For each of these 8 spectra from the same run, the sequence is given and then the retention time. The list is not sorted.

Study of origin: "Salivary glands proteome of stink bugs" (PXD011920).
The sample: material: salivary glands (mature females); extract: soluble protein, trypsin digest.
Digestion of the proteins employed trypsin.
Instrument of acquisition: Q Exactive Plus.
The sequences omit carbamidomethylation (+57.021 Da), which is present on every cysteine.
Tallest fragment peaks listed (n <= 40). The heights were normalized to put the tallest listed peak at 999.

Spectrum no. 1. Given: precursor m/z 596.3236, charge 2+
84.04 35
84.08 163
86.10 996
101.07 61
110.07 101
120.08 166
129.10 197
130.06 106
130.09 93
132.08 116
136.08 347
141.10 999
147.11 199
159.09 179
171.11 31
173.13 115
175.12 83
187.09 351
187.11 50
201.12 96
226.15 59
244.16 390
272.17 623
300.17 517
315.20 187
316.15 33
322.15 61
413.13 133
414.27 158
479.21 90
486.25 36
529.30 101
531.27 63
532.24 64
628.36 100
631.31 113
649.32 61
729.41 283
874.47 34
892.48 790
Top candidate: LWYTVDVAPK (0.99)
Peak labels:
- K-NH3 immonium, 84.08
- L/I immonium, 86.10
- y1-H2O, 129.10
- y1-NH3, 130.09
- Y immonium, 136.08
- y1, 147.11
- W immonium, 159.09
- internal VA, 171.11
- internal TV-CO, 173.13
- internal TV, 201.12
- y2-H2O, 226.15
- y2, 244.16
- a2, 272.17
- b2, 300.17
- y3, 315.20
- internal TVD, 316.15
- y4, 414.27
- internal YTVD, 479.21
- y5, 529.30
- y9-NH3 2+, 531.27
- y6, 628.36
- y7, 729.41
- y8-H2O, 874.47
- y8, 892.48
Recorded at 37.6 min

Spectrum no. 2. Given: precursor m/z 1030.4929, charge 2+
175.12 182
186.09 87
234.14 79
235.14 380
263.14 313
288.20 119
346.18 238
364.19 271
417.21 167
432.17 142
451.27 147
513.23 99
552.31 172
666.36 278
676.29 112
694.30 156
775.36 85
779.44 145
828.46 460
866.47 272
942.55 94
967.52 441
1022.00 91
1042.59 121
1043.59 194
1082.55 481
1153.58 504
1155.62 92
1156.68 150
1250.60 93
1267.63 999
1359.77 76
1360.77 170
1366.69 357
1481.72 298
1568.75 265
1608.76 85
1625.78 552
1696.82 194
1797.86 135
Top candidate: VYTAGSDVNADTSLNTYIR (0.90)
Peak labels:
- y1, 175.12
- internal NA, 186.09
- a2, 235.14
- b2, 263.14
- y2, 288.20
- b3-H2O, 346.18
- b3, 364.19
- b4-H2O, 417.21
- y3, 451.27
- y4, 552.31
- y5, 666.36
- b7-H2O, 676.29
- b7, 694.30
- b8-H2O, 775.36
- y6, 779.44
- y7, 866.47
- y8, 967.52
- y9, 1082.55
- y10, 1153.58
- y11-NH3, 1250.60
- y11, 1267.63
- y12, 1366.69
- y13, 1481.72
- y14, 1568.75
- y15-NH3, 1608.76
- y15, 1625.78
- y16, 1696.82
- y17, 1797.86
Recorded at 34.7 min

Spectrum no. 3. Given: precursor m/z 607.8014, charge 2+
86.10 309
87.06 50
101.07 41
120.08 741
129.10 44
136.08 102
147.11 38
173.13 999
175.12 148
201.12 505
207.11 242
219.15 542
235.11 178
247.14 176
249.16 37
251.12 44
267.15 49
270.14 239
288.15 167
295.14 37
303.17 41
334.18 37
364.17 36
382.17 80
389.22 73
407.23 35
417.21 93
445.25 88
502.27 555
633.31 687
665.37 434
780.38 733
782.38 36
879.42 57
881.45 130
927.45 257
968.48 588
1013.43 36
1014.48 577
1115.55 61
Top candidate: SLSFFMGGNVR (0.99)
Peak labels:
- L/I immonium, 86.10
- N immonium, 87.06
- F immonium, 120.08
- a2, 173.13
- y1, 175.12
- b2, 201.12
- internal SF-CO, 207.11
- internal SF, 235.11
- internal FF-CO, 267.15
- b3-H2O, 270.14
- b3, 288.15
- internal FF, 295.14
- internal SFF-H2O, 364.17
- internal SFF, 382.17
- b4-H2O, 417.21
- y4, 445.25
- y5, 502.27
- y6, 633.31
- y7, 780.38
- y8, 927.45
- y9, 1014.48
Recorded at 41.8 min

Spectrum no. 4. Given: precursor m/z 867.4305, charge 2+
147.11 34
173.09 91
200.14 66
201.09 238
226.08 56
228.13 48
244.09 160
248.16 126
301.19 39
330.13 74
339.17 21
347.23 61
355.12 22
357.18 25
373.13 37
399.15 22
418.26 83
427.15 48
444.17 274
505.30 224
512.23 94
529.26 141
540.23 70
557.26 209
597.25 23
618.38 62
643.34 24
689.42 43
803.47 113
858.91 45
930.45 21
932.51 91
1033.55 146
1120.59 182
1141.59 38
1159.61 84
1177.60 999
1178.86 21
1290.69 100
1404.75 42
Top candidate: AEENIGSTENAISAVTK (0.99)
Peak labels:
- y1, 147.11
- a2, 173.09
- internal NI-CO, 200.14
- b2, 201.09
- internal EN-H2O, 226.08
- internal NI, 228.13
- internal EN, 244.09
- y2, 248.16
- b3, 330.13
- internal ENI-H2O, 339.17
- y3, 347.23
- internal EEN-H2O, 355.12
- internal ENI, 357.18
- internal EEN, 373.13
- y4, 418.26
- b4-NH3, 427.15
- b4, 444.17
- y5, 505.30
- a5, 529.26
- b5-NH3, 540.23
- b5, 557.26
- b6-NH3, 597.25
- y6, 618.38
- y7, 689.42
- y8, 803.47
- p-NH3 2+, 858.91
- y9, 932.51
- y10, 1033.55
- y11, 1120.59
- y12-H2O, 1159.61
- y12, 1177.60
- y13, 1290.69
- y14, 1404.75
Recorded at 30.2 min

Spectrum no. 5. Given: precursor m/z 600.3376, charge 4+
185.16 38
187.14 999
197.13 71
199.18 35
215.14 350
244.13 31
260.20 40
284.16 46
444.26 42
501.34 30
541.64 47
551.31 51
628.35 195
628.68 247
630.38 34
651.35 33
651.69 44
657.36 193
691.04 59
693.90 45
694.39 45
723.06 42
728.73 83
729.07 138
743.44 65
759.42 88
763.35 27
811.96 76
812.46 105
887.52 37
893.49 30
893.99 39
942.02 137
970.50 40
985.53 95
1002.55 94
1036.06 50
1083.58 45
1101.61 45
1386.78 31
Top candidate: TLLTSPYHVTALVDKEEIQLK (0.99)
Peak labels:
- a2, 187.14
- b2-H2O, 197.13
- b2, 215.14
- internal DK, 244.13
- y2, 260.20
- y7 2+, 444.26
- y4, 501.34
- y14 3+, 541.64
- y9 2+, 551.31
- y16 3+, 628.35
- y16 3+ isotope, 628.68
- y5, 630.38
- y17 3+, 657.36
- y18 3+, 691.04
- y12 2+, 693.90
- y19 3+, 728.73
- y19 3+ isotope, 729.07
- y13 2+, 743.44
- y6, 759.42
- y14 2+, 811.96
- y14 2+ isotope, 812.46
- y7, 887.52
- y15 2+, 893.49
- y15 2+ isotope, 893.99
- y16 2+, 942.02
- y17 2+, 985.53
- y8, 1002.55
- y18 2+, 1036.06
- y9, 1101.61
- y12, 1386.78
Recorded at 41.5 min

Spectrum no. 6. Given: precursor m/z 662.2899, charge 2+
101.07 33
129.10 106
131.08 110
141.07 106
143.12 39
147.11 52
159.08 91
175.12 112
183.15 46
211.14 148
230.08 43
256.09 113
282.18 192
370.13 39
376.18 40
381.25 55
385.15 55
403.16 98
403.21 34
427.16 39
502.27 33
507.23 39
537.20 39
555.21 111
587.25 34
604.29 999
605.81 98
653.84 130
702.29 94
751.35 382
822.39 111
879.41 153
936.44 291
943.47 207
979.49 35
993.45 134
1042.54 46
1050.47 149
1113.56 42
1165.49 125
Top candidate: GTDGGGGAFPGGSMR (0.99)
Peak labels:
- a2, 131.08
- b2-H2O, 141.07
- b2, 159.08
- y1, 175.12
- internal DGG, 230.08
- b3-H2O, 256.09
- b5-H2O, 370.13
- y7 2+, 376.18
- b6-H2O, 427.16
- y5, 507.23
- b8-H2O, 555.21
- y6-NH3, 587.25
- y6, 604.29
- b9-H2O, 702.29
- y7, 751.35
- y8, 822.39
- y9, 879.41
- y10, 936.44
- y11, 993.45
- y12, 1050.47
- y13, 1165.49
Recorded at 21.0 min

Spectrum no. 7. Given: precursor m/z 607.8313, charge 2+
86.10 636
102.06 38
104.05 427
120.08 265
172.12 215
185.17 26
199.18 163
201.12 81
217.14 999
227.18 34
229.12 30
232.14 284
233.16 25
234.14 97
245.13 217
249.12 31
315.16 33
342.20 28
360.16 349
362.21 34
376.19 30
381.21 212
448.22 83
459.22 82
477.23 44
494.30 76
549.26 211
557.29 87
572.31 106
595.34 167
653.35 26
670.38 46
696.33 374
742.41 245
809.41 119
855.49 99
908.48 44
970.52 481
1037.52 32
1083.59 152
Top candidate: MLDLFTIFSK (0.99)
Peak labels:
- L/I immonium, 86.10
- M immonium, 104.05
- F immonium, 120.08
- internal LD-CO, 201.12
- a2, 217.14
- internal LD, 229.12
- y2, 234.14
- b2, 245.13
- internal FT, 249.12
- internal LDL, 342.20
- b3, 360.16
- internal LFT, 362.21
- internal DLF, 376.19
- y3, 381.21
- internal DLFT, 477.23
- y4, 494.30
- y5, 595.34
- y6, 742.41
- y7, 855.49
- y8, 970.52
Recorded at 62.4 min

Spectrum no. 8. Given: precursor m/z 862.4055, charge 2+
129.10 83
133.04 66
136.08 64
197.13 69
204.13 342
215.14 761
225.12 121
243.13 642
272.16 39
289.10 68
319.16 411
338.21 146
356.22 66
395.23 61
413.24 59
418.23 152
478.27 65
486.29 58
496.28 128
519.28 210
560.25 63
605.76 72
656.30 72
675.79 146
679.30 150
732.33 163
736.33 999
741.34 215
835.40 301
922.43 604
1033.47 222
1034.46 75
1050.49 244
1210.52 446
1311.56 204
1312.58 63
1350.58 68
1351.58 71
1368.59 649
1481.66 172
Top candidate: EILGTCQSVGCTVDGK (0.99)
Peak labels:
- y1-H2O, 129.10
- C(cam) immonium, 133.04
- y2, 204.13
- a2, 215.14
- b2-H2O, 225.12
- b2, 243.13
- internal LGT, 272.16
- internal CQ, 289.10
- y3, 319.16
- b3-H2O, 338.21
- b3, 356.22
- b4-H2O, 395.23
- b4, 413.24
- y4, 418.23
- b5-H2O, 496.28
- y5, 519.28
- y11 2+, 605.76
- y13-H2O 2+, 675.79
- y6, 679.30
- y14-H2O 2+, 732.33
- y7, 736.33
- y14 2+, 741.34
- y8, 835.40
- y9, 922.43
- y10-NH3, 1033.47
- y10, 1050.49
- y11, 1210.52
- y12, 1311.56
- y13-H2O, 1350.58
- y13-H2O isotope, 1351.58
- y13, 1368.59
- y14, 1481.66
Recorded at 25.0 min